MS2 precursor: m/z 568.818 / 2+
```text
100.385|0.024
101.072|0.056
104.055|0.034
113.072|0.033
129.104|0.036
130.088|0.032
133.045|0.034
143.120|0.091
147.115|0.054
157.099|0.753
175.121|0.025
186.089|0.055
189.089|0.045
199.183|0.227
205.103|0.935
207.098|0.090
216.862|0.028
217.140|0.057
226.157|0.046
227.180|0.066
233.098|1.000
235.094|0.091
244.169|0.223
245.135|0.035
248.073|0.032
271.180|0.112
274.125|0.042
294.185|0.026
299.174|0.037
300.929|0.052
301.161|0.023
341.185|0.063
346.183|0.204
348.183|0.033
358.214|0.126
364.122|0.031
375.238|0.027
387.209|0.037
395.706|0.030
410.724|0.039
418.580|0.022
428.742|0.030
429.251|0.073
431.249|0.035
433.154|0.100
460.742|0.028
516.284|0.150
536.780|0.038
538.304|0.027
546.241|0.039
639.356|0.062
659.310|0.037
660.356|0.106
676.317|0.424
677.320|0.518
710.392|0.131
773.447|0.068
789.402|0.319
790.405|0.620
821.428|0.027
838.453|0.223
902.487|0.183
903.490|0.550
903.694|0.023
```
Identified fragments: [(838.453, "y(7)"), (710.392, "y(6)"), (358.214, "y(3)-NH3"), (271.180, "a(4)"), (639.356, "y(5)"), (101.072, "a(2)"), (186.089, "b(3)"), (410.724, "y(7)-H2O++"), (299.174, "b(4)"), (821.428, "y(7)-NH3"), (538.304, "y(4)"), (375.238, "y(3)"), (175.121, "y(1)")]
ID: GAGIQATYTVR, strong, 90%
Monoisotopic mass: 1135.5986 Da
Explained intensity: 11%
Bonds covered: 7 of 10
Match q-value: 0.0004
Source protein: Large ribosomal subunit protein bL19 (rplS, A0AB35FYD0)
Position in protein: 54-64
Organism: Leuconostoc gelidum

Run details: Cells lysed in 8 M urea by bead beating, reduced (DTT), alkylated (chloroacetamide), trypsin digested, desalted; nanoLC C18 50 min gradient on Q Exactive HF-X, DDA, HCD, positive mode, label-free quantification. Sample details: material: bacterial cells; medium: meat simulation medium; time: exponential growth phase. The peptides come from proteins digested with trypsin. Peptides were fragmented with HCD and the spectra were recorded on Q Exactive HF-X.